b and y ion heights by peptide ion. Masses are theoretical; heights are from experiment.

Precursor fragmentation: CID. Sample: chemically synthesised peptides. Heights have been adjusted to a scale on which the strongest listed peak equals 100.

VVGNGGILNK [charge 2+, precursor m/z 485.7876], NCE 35
<pre>
(147.113;4) = y1
(199.144;25) = b2
(256.166;3) = b3
(261.156;7) = y2
(358.208;2) = y7^2+
(370.208;6) = b4
(374.240;7) = y3
(386.719;4) = y8^2+
(427.230;8) = b5
(436.253;12) = y9^2+
(544.345;5) = y5
(597.336;6) = b7
(601.367;9) = y6
(710.420;4) = b8
(715.410;6) = y7
(772.431;100) = y8
(824.462;6) = b9
(871.500;3) = y9
</pre>

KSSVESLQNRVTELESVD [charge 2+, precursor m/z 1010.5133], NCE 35
<pre>
(402.235;1) = b4
(449.188;1) = y4
(531.277;4) = b5
(562.272;3) = y5
(565.302;1) = b10^2+
(614.836;2) = b11^2+
(618.309;2) = b6
(665.360;2) = b12^2+
(691.314;1) = y6
(729.881;13) = b13^2+
(731.393;5) = b7
(786.423;17) = b14^2+
(792.362;2) = y7
(850.944;64) = b15^2+
(859.452;7) = b8
(894.460;35) = b16^2+
(902.950;1) = y16^2+
(943.995;100) = b17^2+
(946.466;5) = y17^2+
(973.495;4) = b9
(1047.532;5) = y9
(1129.596;7) = b10
(1161.575;9) = y10
(1228.664;13) = b11
(1289.633;7) = y11
(1329.712;8) = b12
(1402.717;4) = y12
(1458.755;14) = b13
(1489.749;13) = y13
(1571.839;6) = b14
(1618.792;5) = y14
(1700.881;2) = b15
(1717.860;2) = y15
(1804.892;3) = y16
(1891.924;3) = y17
</pre>

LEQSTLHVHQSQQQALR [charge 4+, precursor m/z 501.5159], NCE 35
<pre>
(175.119;3) = y1
(243.134;22) = b2
(244.153;4) = y4^2+
(288.203;5) = y2
(308.182;2) = y5^2+
(359.240;21) = y3
(371.193;3) = b3
(372.212;2) = y6^2+
(391.872;1) = b10^3+
(415.728;2) = y7^2+
(420.883;4) = b11^3+
(444.569;3) = y11^3+
(454.745;5) = b8^2+
(458.225;13) = b4
(463.569;17) = b12^3+
(479.757;2) = y8^2+
(482.264;2) = y12^3+
(487.299;22) = y4
(506.255;3) = b13^3+
(515.946;1) = y13^3+
(523.275;5) = b9^2+
(544.957;12) = y14^3+
(548.941;13) = b14^3+
(559.272;2) = b5
(572.620;3) = b15^3+
(587.643;100) = y15^3+
(597.821;6) = y10^2+
(615.357;14) = y5
(630.820;24) = b11^2+
(666.350;4) = y11^2+
(694.849;14) = b12^2+
(743.416;2) = y6
(758.879;10) = b13^2+
(773.416;1) = y13^2+
(816.932;2) = y14^2+
(822.908;1) = b14^2+
</pre>

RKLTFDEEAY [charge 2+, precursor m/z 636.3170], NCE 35
<pre>
(182.081;3) = y1
(253.118;10) = y2
(285.203;3) = b2
(381.219;12) = b6^2+
(382.161;4) = y3
(398.287;7) = b3
(445.740;5) = b7^2+
(499.335;5) = b4
(510.261;29) = b8^2+
(511.203;4) = y4
(545.780;100) = b9^2+
(646.404;8) = b5
(761.430;37) = b6
(773.299;1) = y6
(874.346;2) = y7
(890.473;15) = b7
(1019.516;19) = b8
(1090.553;10) = b9
</pre>

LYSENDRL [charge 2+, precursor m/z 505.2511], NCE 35
<pre>
(277.155;32) = b2
(288.203;2) = y2
(364.187;4) = b3
(367.177;2) = y6^2+
(403.230;3) = y3
(439.704;8) = b7^2+
(448.709;6) = y7^2+
(493.229;3) = b4
(517.273;6) = y4
(646.315;7) = y5
(733.348;100) = y6
(878.400;2) = b7
(896.411;4) = y7
</pre>

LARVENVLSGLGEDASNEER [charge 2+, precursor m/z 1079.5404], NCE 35
<pre>
(304.162;3) = y2
(341.230;2) = b3
(433.204;2) = y3
(440.298;2) = b4
(547.247;1) = y4
(569.341;14) = b5
(634.279;4) = y5
(683.383;5) = b6
(688.818;5) = y13^2+
(705.316;86) = y6
(782.452;5) = b7
(820.343;19) = y7
(895.536;9) = b8
(949.386;4) = y8
(982.568;4) = b9
(987.480;8) = y18^2+
(992.485;3) = b19^2+
(1006.407;11) = y9
(1039.589;7) = b10
(1119.491;5) = y10
(1152.674;7) = b11
(1176.513;14) = y11
(1209.695;4) = b12
(1263.545;13) = y12
(1338.738;18) = b13
(1376.629;16) = y13
(1453.765;100) = b14
(1475.697;6) = y14
(1524.802;3) = b15
(1589.740;14) = y15
(1611.834;2) = b16
(1718.783;3) = y16
(1725.877;3) = b17
(1817.851;4) = y17
(1854.919;14) = b18
(1983.962;11) = b19
</pre>